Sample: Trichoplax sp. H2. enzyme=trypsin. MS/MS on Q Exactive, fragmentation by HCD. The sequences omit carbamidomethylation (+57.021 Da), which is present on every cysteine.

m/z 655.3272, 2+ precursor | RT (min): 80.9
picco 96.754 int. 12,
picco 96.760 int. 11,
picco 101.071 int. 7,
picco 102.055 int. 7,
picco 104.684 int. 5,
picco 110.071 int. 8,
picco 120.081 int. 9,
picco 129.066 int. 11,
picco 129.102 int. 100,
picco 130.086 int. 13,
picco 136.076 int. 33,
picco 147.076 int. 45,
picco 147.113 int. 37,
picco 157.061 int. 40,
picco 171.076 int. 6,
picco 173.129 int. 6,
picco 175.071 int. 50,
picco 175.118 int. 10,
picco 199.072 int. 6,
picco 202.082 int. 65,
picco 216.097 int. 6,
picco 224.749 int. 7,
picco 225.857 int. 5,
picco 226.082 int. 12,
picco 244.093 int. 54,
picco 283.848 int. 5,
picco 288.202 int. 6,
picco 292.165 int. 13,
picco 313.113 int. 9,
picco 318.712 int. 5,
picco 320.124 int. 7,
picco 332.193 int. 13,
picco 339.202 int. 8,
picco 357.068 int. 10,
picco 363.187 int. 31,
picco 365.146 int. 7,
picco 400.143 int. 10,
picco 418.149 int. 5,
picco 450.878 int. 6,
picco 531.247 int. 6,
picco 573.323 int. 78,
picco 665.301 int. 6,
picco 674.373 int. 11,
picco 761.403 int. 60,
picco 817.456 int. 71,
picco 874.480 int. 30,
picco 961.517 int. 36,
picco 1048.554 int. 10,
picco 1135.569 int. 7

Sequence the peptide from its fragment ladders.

The precursor at m/z 655.3272 with charge 2+ has a neutral mass of 1308.640 Da.

y series, reading in from the C-terminus, initial value water plus a proton (19.018):
y1 147.113: +128.095 = K
y3 363.187: +216.074 = possibly D + T, or E + S (order not shown)
y5 573.323: +210.136 = possibly L/I + P (order not shown)
y6 674.373: +101.050 = T
y7 761.403: +87.030 = S
y8 874.480: +113.077 = L/I
y9 961.517: +87.037 = S
y10 1048.554: +87.037 = S
What remains between the final y ion and the whole peptide (MH+)? 261.09 = possibly C(+57.02) + T, or F + N, or M(+15.99) + N (order not shown)

That gives (261.09 Da)SSLST(210.136 Da)(216.074 Da)K; these steps do not settle the rest. Read L as L or I.

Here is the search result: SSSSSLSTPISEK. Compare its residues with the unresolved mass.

SSS weighs 261.096, for the gap of 261.09.
PI weighs 210.137, for the gap of 210.136.
SE weighs 216.075, for the gap of 216.074.
The peptide's calculated mass is 1308.641 Da.

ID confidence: 99%
Assigned peaks:
y1+: 147.113
y3+: 363.187
y5+: 573.323
y6+: 674.373
y7+: 761.403
y8+: 874.480
y9+: 961.517
y10+: 1048.554
b2+: 175.071
y1-H2O+: 129.102
y1-NH3+: 130.086
b2-H2O+: 157.061
b3-H2O+: 244.093
a2+: 147.076
immonium E: 102.055